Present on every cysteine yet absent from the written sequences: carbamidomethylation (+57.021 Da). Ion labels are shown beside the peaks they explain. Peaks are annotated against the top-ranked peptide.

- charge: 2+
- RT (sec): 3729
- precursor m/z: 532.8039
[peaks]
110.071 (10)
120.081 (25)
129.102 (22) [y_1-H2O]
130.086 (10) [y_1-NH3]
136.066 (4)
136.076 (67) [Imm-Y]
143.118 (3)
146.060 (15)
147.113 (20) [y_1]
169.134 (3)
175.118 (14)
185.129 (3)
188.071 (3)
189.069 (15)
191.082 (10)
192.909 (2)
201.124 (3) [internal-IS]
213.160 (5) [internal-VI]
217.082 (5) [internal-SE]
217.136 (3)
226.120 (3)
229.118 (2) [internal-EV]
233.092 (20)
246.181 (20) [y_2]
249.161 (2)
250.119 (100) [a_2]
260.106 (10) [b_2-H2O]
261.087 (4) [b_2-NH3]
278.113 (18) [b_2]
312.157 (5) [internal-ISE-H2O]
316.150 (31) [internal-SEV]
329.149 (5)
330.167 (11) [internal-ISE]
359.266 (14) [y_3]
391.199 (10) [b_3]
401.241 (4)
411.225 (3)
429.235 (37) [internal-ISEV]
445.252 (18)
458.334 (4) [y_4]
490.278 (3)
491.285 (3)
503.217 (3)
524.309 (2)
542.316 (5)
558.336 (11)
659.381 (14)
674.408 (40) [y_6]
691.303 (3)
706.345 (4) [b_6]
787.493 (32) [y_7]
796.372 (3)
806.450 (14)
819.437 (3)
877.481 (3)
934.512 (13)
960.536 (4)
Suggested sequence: NYISEVIVK - 99%
Modifications: none; Elemental formula: C49H81N11O15; Calculated mass: 1063.5914 Da; Precursor mass error: +1.8 ppm; Intensity explained: 65%; Backbone bonds with an ion: 6 of 8; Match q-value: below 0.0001; Protein's organism: Solanum lycopersicum; Measured neutral mass: 1063.593 Da; Order not fixed by the main ion series: N1-Y2, S4-E5
Another precursor seems to contribute: MGAFTLGVNR [z=2] - 175.12 is y_1, 189.07 is b_2, 445.25 is y_4, 558.34 is y_5, 659.38 is y_6, 806.45 is y_7, 934.51 is y_9

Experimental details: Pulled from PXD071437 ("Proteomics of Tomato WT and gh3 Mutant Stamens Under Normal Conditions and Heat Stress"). In terms of species, the sample is from Solanum lycopersicum. Experimental condition: strain: Micro-Tom; material: stamens from 10 mm floral buds. The sample was digested using trypsin. MS/MS acquired on Q Exactive.